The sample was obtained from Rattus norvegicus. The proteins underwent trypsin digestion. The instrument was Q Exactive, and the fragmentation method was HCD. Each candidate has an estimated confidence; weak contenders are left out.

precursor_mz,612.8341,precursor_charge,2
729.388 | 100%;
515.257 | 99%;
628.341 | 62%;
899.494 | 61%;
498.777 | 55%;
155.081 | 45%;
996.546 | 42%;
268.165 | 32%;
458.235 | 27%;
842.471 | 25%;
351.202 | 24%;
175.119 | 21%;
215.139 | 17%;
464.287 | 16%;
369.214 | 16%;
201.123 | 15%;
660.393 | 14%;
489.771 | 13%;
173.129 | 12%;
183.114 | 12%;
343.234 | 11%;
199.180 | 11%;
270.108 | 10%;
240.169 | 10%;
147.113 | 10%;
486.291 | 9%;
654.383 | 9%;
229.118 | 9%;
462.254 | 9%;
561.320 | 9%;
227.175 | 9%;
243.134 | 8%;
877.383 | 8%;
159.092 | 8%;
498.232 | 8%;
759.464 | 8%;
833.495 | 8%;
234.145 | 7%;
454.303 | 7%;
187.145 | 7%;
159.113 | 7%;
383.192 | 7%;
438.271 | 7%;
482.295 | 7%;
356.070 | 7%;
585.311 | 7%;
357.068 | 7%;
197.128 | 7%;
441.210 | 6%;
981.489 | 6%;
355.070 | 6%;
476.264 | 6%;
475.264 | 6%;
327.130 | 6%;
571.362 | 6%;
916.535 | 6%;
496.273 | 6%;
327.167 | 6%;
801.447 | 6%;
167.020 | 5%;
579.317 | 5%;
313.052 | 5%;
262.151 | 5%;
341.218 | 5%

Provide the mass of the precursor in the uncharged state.
1223.654 Da, i.e. (m/z − 1.00728) × 2.

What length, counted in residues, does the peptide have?
Number of residues: 12.

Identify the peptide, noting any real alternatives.
LDPGLTLGPGER
Probability correct: 99%

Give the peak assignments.
y1 (175.119); y4 (458.235); y5 (515.257); y6 (628.341); y7 (729.388); y8 (842.471); y9 (899.494); y10 (996.546); y10^2 (498.777); b2 (229.118); b4 (383.192); b5 (496.273); y4-NH3 (441.210); y5-NH3 (498.232); y10-H2O^2 (489.771); b6-H2O (579.317); a2 (201.123); internal PG (155.081); internal LT-CO (187.145); internal LT-H2O (197.128); internal LT (215.139); internal PGL (268.165); internal DPG (270.108); internal PGLT (369.214); internal PGLTL (482.295)

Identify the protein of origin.
Kinesin-like protein KIFC1 (Kifc1, Q5XI63), residues 592 to 603 (shared; other genes: 1).

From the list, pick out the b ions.
b2, b4 and b5.

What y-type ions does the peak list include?
y1, y4, y5, y6, y7, y8, y9 and y10.

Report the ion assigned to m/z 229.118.
For m/z 229.118, the assignment is b2: the first 2 residues (LD), charge 1+.